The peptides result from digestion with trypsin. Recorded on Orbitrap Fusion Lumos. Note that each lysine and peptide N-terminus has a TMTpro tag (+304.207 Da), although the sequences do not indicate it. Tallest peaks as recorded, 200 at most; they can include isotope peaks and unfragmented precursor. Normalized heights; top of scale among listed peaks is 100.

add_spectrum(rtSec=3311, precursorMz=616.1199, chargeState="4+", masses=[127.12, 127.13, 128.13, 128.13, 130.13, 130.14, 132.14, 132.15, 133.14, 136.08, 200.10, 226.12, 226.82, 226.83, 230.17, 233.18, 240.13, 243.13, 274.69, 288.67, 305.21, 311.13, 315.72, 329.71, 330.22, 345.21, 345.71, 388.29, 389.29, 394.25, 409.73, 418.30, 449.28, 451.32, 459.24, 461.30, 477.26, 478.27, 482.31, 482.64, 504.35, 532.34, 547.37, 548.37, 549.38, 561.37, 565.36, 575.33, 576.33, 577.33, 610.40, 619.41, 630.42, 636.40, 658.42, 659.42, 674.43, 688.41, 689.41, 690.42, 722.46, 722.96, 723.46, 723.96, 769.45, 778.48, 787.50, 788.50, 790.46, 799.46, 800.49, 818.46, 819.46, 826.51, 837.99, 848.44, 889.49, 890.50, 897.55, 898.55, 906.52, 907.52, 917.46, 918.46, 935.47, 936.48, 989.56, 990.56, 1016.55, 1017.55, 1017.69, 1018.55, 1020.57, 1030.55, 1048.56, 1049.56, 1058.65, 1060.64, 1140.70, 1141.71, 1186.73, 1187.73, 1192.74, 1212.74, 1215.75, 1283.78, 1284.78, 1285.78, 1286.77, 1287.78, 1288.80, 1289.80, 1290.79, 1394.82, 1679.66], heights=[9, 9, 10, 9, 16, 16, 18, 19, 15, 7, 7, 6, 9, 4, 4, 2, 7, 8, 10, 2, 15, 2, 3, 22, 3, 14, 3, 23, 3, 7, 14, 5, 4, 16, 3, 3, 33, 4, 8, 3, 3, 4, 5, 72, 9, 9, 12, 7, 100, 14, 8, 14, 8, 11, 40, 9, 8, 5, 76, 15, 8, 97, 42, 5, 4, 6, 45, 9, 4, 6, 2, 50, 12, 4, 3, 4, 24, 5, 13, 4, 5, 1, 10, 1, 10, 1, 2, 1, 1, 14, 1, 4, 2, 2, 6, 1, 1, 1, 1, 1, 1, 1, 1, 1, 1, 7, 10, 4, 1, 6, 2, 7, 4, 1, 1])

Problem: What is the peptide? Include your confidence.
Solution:
1) GDVLEAQPGAKPAAPK: 0.99

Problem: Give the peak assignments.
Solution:
tag reporter: 127.12
tag reporter: 127.13
tag reporter: 128.13
tag reporter: 128.13
tag reporter: 130.13
tag reporter: 130.14
tag reporter: 132.14
tag reporter: 132.15
tag reporter: 133.14
int. AQ: 200.10
int. QP: 226.12
int. PAA: 240.13
int. LE: 243.13
y2++: 274.69
intact tag: 305.21
y5++: 394.25
y1+: 451.32
b2+: 477.26
b2+ M+1: 478.27
y9+++: 482.31
y9+++ M+1: 482.64
int. AK: 504.35
y2+: 548.37
y2+ M+1: 549.38
int. GAK: 561.37
b3+: 576.33
b3+ M+1: 577.33
y6++: 610.40
y3+: 619.41
int. PGAK: 658.42
int. PGAK M+1: 659.42
y8++: 674.43
b4+: 689.41
b4+ M+1: 690.42
y9++: 722.96
y9++ M+1: 723.46
y9++ M+2: 723.96
y10-NH3++: 778.48
y5+: 787.50
y5+ M+1: 788.50
a5+: 790.46
b5+: 818.46
b5+ M+1: 819.46
int. PGAKPA: 826.51
b11++: 837.99
b6+: 889.49
b6+ M+1: 890.50
a7+: 989.56
a7+ M+1: 990.56
b7+: 1017.55
b7+ M+1: 1018.55

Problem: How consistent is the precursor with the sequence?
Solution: Theoretical m/z = 616.1203, thus error = -0.7 ppm.